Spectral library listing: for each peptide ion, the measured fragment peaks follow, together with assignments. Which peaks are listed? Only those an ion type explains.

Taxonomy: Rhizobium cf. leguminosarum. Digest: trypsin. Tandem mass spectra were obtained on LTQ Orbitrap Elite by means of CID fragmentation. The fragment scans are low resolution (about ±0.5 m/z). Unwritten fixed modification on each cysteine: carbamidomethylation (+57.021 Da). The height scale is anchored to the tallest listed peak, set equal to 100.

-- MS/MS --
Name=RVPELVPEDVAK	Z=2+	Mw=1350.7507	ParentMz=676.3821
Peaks
217.98	7 = y2
317.03	14 = y3
432.16	13 = y4
482.19	10 = b4
595.27	14 = b5
596.26	4 = b5 M+1
640.32	5 = y6-18
641.31	8 = y6-17
658.21	59 = y6
659.20	26 = y6 M+1
666.41	21 = a6
694.35	100 = b6
695.34	27 = b6 M+1
757.34	7 = y7
870.38	7 = y8
871.37	4 = y8 M+1
892.53	4 = a8
920.46	14 = b8
921.44	7 = b8 M+1
1035.51	59 = b9
1036.45	26 = b9 M+1
1096.56	8 = y10
1097.56	3 = y10 M+1
1134.55	29 = b10
1135.59	20 = b10 M+1
1195.71	6 = y11
1196.61	3 = y11 M+1
1205.60	27 = b11
1206.56	20 = b11 M+1
Certainty: 99%

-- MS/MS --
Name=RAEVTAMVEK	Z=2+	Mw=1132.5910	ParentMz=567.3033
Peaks
227.92	14 = b2
257.91	29 = y2-18
275.91	17 = y2
375.02	20 = y3
375.99	5 = y3 M+1
506.09	7 = y4
539.10	6 = b5-18
558.60	48 = p-18^2
628.20	44 = b6
629.13	10 = b6 M+1
678.24	5 = y6
731.27	9 = a7
742.20	8 = b7-17
759.21	97 = b7
760.21	50 = b7 M+1
777.25	6 = y7
830.36	16 = a8
858.34	100 = b8
859.34	35 = b8 M+1
970.43	7 = b9-17
977.40	8 = y9
978.37	5 = y9 M+1
987.37	85 = b9
988.37	35 = b9 M+1
Certainty: 99%

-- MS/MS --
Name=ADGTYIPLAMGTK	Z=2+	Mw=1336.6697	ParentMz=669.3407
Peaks
344.92	11 = b4
490.09	14 = b5-18 or y5-17
508.09	22 = b5
603.16	28 = b6-18 or y6-17
621.16	36 = b6
622.05	8 = b6 M+1
660.18	50 = p-18^2
717.28	100 = y7
830.35	36 = y8
831.36	16 = b8
902.30	8 = b9
993.38	29 = y9
994.40	15 = y9 M+1
1033.32	8 = b10
Certainty: 99%

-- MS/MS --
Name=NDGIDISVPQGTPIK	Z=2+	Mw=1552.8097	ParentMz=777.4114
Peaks
229.90	4 = b2
286.91	7 = b3
357.16	8 = y3
372.08	6 = a4
400.08	9 = b4
497.10	4 = b5-18
498.09	5 = b5-17
515.10	10 = b5
600.21	6 = a6
610.18	5 = b6-18
611.17	8 = b6-17
612.10	3 = b6-17 M+1
628.20	15 = b6
697.28	3 = b7-18
698.22	6 = b7-17
715.20	8 = b7
722.37	6 = y7-18
740.35	100 = y7
741.37	30 = y7 M+1
768.44	3 = p-18^2
796.29	11 = b8-18
797.21	12 = b8-17
798.35	3 = b8-17 M+1
814.35	11 = b8
815.29	4 = b8 M+1
839.45	15 = y8
840.41	5 = y8 M+1
926.51	61 = y9
927.47	22 = y9 M+1
1039.54	16 = y10
1040.55	8 = y10 M+1
1154.63	49 = y11
1155.62	20 = y11 M+1
1179.49	4 = b12-18
1197.56	9 = b12
1198.55	3 = b12 M+1
1407.71	3 = b14
Certainty: 99%